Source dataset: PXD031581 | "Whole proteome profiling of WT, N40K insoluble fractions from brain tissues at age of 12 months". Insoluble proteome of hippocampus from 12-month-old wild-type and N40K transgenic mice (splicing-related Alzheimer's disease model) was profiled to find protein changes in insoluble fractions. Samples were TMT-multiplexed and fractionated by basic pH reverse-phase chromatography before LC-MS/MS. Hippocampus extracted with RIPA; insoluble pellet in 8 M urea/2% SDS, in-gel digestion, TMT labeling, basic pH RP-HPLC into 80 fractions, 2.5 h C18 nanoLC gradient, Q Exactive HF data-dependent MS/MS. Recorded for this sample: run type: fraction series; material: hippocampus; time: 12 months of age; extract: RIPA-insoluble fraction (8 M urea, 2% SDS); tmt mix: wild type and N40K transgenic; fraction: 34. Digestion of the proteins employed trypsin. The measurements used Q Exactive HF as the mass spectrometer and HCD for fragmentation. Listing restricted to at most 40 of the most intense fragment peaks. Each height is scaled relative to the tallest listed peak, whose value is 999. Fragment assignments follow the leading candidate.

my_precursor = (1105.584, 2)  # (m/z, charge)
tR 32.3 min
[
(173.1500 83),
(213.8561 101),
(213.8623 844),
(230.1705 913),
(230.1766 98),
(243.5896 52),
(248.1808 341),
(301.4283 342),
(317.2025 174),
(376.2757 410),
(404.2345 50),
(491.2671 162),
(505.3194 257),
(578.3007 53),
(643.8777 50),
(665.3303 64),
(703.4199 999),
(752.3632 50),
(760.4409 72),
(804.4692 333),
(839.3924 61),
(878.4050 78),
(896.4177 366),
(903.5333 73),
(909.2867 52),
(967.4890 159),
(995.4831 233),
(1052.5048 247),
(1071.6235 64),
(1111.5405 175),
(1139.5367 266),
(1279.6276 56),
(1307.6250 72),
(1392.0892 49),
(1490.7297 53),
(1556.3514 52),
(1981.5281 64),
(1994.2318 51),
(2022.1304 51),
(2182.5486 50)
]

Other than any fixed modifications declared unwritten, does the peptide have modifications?
Modified: yes (a TMT 6/10/11-plex tag on the N-terminus and a TMT 6/10/11-plex tag on K19).

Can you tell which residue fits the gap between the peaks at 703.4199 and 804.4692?
Peak-to-peak difference 101.0493; matches threonine (T), residue mass 101.0477.

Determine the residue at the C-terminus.
It is lysine (K).

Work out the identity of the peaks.
230.1705 -> intact tag; 317.2025 -> b(1); 376.2757 -> y(1); 404.2345 -> b(2); 491.2671 -> b(3); 505.3194 -> y(2); 578.3007 -> b(4); 665.3303 -> b(5); 703.4199 -> y(4); 752.3632 -> b(6); 804.4692 -> y(5); 839.3924 -> b(7); 878.4050 -> b(8)-18; 896.4177 -> b(8); 903.5333 -> y(6); 967.4890 -> a(9); 995.4831 -> b(9); 1052.5048 -> b(10); 1071.6235 -> y(8); 1111.5405 -> a(11); 1139.5367 -> b(11); 1279.6276 -> a(13); 1307.6250 -> b(13)

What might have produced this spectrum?
  (+229.16)-SSSSSSSGVGSPAVTPTEK(+229.16) (secure)

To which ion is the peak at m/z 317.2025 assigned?
The peak at m/z 317.2025 is assigned to b(1), which represents the first residue (S), charge 1+.